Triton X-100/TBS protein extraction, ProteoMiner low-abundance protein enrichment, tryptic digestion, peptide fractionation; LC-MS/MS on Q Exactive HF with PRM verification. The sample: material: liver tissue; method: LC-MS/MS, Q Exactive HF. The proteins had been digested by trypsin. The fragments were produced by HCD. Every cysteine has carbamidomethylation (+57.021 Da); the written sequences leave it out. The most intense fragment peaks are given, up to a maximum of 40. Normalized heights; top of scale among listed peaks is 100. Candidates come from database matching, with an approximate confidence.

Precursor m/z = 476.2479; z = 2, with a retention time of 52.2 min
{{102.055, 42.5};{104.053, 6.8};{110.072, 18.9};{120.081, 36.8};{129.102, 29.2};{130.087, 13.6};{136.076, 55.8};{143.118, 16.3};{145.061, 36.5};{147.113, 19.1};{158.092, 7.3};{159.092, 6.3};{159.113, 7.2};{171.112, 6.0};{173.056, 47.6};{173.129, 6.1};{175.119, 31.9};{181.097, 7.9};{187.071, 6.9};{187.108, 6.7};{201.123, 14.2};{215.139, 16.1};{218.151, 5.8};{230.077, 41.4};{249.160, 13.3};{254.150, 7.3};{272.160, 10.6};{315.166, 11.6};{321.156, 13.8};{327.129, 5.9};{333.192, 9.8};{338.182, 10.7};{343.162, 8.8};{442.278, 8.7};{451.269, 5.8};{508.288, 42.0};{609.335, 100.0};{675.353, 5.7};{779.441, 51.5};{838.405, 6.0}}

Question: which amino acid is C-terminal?
R, that is, arginine.

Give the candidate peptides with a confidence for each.
(carb)-EGITGLYR [near certain, 99%]

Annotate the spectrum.
102.06 (imm E) | 136.08 (imm Y) | 143.12 (internal-GI-CO) | 145.06 (a1) | 158.09 (y1-NH3) | 171.11 (internal-GI) | 173.06 (b1) | 175.12 (y1) | 215.14 (internal-IT) | 230.08 (b2) | 254.15 (internal-GIT-H2O) | 272.16 (internal-GIT) | 315.17 (a3) | 321.16 (y2-NH3) | 338.18 (y2) | 343.16 (b3) | 451.27 (y3) | 508.29 (y4) | 609.34 (y5) | 779.44 (y7)

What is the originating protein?
Mitochondrial carnitine/acylcarnitine carrier protein (SLC25A20, O43772), residues 66 to 73.

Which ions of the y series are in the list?
y1, y2, y3, y4, y5 and y7.

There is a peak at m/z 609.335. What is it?
The m/z 609.335 peak is y5, meaning the last 5 residues (TGLYR), charge 1+.